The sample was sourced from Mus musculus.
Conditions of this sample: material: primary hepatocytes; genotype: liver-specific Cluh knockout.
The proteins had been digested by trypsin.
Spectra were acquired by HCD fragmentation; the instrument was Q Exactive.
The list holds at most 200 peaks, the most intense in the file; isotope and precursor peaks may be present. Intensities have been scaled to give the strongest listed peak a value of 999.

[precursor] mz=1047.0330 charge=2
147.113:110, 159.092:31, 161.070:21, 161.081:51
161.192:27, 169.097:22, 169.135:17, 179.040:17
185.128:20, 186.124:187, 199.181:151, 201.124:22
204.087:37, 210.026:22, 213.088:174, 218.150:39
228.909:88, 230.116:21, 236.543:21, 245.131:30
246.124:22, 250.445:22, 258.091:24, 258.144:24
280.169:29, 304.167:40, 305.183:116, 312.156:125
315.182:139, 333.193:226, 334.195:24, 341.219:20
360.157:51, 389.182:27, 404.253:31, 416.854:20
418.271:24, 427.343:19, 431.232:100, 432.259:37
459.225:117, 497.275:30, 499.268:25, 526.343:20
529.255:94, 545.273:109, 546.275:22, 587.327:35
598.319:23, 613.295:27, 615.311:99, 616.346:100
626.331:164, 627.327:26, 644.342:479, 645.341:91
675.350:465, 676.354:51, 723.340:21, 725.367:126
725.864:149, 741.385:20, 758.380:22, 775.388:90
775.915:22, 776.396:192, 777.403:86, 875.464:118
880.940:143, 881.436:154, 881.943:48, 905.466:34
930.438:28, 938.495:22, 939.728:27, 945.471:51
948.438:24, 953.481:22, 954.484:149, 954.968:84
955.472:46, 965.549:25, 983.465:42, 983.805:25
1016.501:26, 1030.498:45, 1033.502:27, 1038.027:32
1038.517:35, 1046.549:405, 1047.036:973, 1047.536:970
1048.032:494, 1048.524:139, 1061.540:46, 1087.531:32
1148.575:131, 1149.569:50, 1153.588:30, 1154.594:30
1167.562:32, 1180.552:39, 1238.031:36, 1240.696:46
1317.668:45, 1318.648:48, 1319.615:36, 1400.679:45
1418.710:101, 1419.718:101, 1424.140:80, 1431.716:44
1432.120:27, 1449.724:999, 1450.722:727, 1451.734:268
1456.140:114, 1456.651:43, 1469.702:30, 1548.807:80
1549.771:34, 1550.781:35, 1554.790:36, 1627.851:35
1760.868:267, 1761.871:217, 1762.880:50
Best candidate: GKFPDVPGFSWVTPC(cam)ISAK [confident, 99%]
Mods: carbamidomethylation on C15 | Molecular formula: C98H145N23O26S | Theoretical neutral mass: 2092.0452 Da | Error: +3.0 ppm | Protein: Arginase-1 (Arg1, Q61176) | Location: 154-172 | Protein's organism: Mus musculus | Precursor neutral mass: 2092.051 Da | Order not fixed by the main ion series: G1-K2, P4-D5, G8-F9
What each peak is:
147.113	y1
218.150	y2
305.183	y3
418.271	y4
675.350	y6
776.396	y7
875.464	y8
1061.540	y9
1148.575	y10
1449.724	y13
725.367	y13++
1548.807	y14
1760.868	y16
880.940	y16++
954.484	y17++
186.124	b2
333.193	b3
545.273	b5
644.342	b6
741.385	b7
945.471	b9
1317.668	b12
1418.710	b13
758.380	b14++
201.124	y2-NH3
1431.716	y13-H2O
169.097	b2-NH3
315.182	b3-H2O
626.331	b6-H2O
616.346	a6
1038.027	precursor-H2O++
1047.036	precursor++
213.088	internal-PD
245.131	internal-FP
258.091	internal-PC(cam)
312.156	internal-PDV
360.157	internal-FPD
389.182	internal-PGFS
459.225	internal-FPDV
613.295	internal-PDVPGF
159.092	immonium W
334.195	b3 13C
546.275	b5 13C
645.341	b6 13C
676.354	y6 13C
725.864	y13++ 13C
777.403	y7 13C
881.436	y16++ 13C
881.943	y16++ 13C2
1047.536	precursor++ 13C
1048.032	precursor++ 13C2
1149.569	y10 13C
1419.718	b13 13C
1450.722	y13 13C
1451.734	y13 13C2
1761.871	y16 13C
1762.880	y16 13C2